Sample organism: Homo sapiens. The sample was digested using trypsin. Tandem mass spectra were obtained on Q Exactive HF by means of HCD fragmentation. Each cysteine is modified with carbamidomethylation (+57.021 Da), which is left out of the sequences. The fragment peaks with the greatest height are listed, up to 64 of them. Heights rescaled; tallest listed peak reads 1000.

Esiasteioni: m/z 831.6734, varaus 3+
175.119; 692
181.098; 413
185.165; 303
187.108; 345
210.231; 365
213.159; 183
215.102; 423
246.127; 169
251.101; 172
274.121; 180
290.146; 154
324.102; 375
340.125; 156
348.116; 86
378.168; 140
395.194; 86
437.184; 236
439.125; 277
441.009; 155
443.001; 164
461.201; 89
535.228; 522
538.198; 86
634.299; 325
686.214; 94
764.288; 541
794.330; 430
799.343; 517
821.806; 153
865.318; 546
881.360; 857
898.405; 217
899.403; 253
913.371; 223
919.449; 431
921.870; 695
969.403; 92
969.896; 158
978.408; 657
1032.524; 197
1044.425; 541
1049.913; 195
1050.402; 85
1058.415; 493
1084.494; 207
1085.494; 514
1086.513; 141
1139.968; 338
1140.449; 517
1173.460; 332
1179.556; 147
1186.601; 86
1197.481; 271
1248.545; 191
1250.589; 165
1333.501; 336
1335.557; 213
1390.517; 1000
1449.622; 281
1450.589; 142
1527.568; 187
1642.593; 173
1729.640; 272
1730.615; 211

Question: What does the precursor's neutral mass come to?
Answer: 2491.998 Da [(m/z − 1.00728) × 3].

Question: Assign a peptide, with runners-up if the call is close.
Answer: VDYCLLSDHGCEYSCVNMDR
Match confidence: 0.99

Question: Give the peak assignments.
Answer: y1+ 175.12, a2+ 187.11, b2+ 215.10, internal-CL-CO 246.13, internal-YS 251.10, internal-CL 274.12, y2+ 290.15, internal-YC 324.10, internal-SDH 340.13, b3+ 378.17, internal-YCL 437.18, internal-DYC 439.13, y4+ 535.23, b4+ 538.20, y5+ 634.30, y12++ 764.29, y6+ 794.33, y13++ 821.81, y14++ 865.32, y7+ 881.36, y15++ 921.87, y16-H2O++ 969.40, y16-NH3++ 969.90, y16++ 978.41, y8+ 1044.43, y17-NH3++ 1049.91, y17++ 1058.42, y18++ 1139.97, y9+ 1173.46, y19++ 1197.48, y10+ 1333.50, y11+ 1390.52, y12+ 1527.57, y13+ 1642.59, y14+ 1729.64

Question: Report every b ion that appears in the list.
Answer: b2, b3 and b4.

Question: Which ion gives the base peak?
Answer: The m/z 1390.517 peak is y11+, meaning the last 11 residues (GCEYSCVNMDR), charge 1+.

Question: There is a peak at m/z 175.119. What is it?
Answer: m/z 175.119 = y1+; the last residue (R), charge 1+.